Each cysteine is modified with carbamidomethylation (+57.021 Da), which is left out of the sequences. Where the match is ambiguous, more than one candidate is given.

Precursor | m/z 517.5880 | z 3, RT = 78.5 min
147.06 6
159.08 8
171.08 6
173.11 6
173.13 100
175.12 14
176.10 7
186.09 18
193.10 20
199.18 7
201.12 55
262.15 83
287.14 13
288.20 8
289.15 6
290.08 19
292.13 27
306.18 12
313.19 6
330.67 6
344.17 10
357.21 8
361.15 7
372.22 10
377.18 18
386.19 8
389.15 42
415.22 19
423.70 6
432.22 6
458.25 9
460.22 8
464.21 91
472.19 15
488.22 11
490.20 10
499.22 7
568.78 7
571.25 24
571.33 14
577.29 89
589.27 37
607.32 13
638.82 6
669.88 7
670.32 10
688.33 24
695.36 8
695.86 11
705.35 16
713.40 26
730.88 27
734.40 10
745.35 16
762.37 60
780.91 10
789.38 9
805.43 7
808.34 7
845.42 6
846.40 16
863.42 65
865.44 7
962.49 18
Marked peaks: no ion series assigned
Possible peptides: no confident match
Observed mass: 1549.742 Da

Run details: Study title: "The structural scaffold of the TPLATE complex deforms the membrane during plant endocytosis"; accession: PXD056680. The specimen is from Arabidopsis thaliana. Protease: trypsin.